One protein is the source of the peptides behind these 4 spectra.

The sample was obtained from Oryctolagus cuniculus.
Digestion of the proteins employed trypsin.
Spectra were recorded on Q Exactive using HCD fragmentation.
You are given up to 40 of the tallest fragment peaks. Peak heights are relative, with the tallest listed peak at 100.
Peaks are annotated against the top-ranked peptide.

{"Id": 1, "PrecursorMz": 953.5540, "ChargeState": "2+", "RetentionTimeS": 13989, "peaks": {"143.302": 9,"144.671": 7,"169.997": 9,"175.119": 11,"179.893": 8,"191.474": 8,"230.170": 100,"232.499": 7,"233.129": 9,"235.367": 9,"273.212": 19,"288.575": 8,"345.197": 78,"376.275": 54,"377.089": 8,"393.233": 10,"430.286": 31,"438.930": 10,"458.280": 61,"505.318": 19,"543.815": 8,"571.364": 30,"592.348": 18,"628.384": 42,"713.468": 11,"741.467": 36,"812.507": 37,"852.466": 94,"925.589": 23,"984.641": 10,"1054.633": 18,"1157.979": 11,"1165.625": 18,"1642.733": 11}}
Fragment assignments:
376.275,y1
505.318,y2
592.348,y3
852.466,y5
1165.625,y8
345.197,b1
458.280,b2
571.364,b3
628.384,b4
741.467,b5
812.507,b6
925.589,b7
1054.633,b8
430.286,a2
230.170,cleaved tag
Sequence: [TMT6plex]-DLLGLALEPYSEK[TMT6plex]
Reliability: secure

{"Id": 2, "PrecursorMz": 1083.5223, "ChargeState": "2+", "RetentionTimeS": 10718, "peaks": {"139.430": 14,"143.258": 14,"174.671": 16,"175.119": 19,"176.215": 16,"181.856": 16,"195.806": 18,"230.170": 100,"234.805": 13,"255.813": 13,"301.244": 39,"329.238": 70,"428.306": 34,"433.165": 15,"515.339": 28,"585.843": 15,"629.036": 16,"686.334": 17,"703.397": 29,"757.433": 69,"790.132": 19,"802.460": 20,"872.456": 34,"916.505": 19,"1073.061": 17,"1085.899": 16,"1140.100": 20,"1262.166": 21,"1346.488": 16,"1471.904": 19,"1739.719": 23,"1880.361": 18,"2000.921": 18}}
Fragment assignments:
175.119,y1
757.433,y7
872.456,y8
329.238,b1
428.306,b2
515.339,b3
703.397,b5
802.460,b6
916.505,b7
301.244,a1
230.170,cleaved tag
Sequence: [TMT6plex]-VVSGMVNC[Methylthio]NDDQGVLQGR
Reliability: secure

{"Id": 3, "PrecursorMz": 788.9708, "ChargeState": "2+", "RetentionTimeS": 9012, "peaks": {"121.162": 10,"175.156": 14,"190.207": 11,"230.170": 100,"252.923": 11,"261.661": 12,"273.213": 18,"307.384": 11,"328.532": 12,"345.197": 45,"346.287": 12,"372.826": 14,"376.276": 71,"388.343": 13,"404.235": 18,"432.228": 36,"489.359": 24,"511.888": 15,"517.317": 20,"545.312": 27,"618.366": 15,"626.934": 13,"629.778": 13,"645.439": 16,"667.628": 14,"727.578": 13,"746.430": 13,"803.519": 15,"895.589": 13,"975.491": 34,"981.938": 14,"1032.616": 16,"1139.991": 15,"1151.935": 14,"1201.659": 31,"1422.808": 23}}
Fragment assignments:
376.276,y1
489.359,y2
803.519,y5
1032.616,y7
345.197,b1
432.228,b2
545.312,b3
975.491,b7
1201.659,b9
404.235,a2
517.317,a3
230.170,cleaved tag
Sequence: [TMT6plex]-DSLTQSNLIK[TMT6plex]
Reliability: secure

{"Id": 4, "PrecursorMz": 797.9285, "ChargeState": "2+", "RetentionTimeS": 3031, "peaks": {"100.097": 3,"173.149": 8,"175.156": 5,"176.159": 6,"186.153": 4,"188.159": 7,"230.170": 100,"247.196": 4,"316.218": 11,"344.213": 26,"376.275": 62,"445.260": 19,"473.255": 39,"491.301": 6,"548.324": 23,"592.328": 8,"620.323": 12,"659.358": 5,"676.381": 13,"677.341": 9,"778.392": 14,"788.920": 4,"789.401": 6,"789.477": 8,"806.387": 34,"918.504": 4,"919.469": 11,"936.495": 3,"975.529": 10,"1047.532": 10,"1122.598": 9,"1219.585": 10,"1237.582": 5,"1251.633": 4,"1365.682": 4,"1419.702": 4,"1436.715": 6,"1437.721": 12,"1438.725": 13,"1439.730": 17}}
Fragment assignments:
376.275,y1
491.301,y2
548.324,y3
676.381,y4
918.504,y6
975.529,y7
1122.598,y8
1251.633,y9
344.213,b1
473.255,b2
620.323,b3
677.341,b4
806.387,b5
919.469,b6
1047.532,b7
1219.585,b9
659.358,y4-NH3
316.218,a1
445.260,a2
592.328,a3
778.392,a5
788.920,precursor-H2O²⁺
230.170,cleaved tag
Sequence: [TMT6plex]-NEFGELQGDK[TMT6plex]
Reliability: secure

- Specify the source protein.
  Protein-glutamine gamma-glutamyltransferase 2 (TGM2, A0A5F9DES5).

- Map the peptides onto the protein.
  VVSGMVNCNDDQGVLQGR (375-392), NEFGELQGDK (470-479), DLLGLALEPYSEK (680-692), DSLTQSNLIK (705-714).

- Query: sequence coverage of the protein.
  Covered residues: 51/845 (6%).